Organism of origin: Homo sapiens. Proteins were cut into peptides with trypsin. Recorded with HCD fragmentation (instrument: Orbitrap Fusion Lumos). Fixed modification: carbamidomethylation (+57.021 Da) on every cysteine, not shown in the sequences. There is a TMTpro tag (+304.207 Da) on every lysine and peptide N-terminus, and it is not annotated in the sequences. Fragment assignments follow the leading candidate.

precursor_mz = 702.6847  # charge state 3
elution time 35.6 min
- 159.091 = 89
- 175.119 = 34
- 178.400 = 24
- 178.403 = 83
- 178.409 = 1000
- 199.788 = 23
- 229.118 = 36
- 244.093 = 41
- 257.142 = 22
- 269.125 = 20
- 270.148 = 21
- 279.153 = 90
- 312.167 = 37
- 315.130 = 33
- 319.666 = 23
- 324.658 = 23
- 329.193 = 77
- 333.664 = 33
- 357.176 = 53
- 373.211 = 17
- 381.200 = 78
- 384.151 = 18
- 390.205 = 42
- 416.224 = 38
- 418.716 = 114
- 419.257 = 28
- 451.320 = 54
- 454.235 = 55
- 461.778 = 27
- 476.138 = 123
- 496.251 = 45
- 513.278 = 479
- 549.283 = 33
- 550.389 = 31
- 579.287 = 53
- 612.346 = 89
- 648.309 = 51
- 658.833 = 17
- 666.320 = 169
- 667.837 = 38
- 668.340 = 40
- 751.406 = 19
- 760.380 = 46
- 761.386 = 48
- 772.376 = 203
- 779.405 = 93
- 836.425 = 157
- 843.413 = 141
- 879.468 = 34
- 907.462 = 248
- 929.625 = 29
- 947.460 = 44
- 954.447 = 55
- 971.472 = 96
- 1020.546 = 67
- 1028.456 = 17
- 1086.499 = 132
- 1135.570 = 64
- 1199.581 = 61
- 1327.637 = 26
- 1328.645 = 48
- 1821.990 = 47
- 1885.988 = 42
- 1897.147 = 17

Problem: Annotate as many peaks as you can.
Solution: y1 175.119; internal LD 229.118; internal DQ 244.093; y5 2+ 257.142; y3-NH3 312.167; internal DQA 315.130; y3 329.193; internal LDQ 357.176; y4 416.224; b1 419.257; y5-NH3 496.251; y5 513.278; b2 579.287; y6 612.346; b3-H2O 648.309; b3 666.320; a4 751.406; b4-H2O 761.386; y7 772.376; b4 779.405; b5 836.425; y8 843.413; a6 879.468; b6 907.462; y9-NH3 954.447; y9 971.472; b7 1020.546; y10 1086.499; b8 1135.570; y11 1199.581; y13 1327.637

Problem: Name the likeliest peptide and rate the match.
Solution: NCSLGALDQACVPSPGR (confidence 0.99)

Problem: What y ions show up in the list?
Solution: y1, y3, y4, y5, y6, y7, y8, y9, y10, y11 and y13.

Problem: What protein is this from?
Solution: Pleckstrin homology domain-containing family M member 1 (PLEKHM1, Q9Y4G2), residues 488 to 504.

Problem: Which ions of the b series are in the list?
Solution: b1, b2, b3, b4, b5, b6, b7 and b8.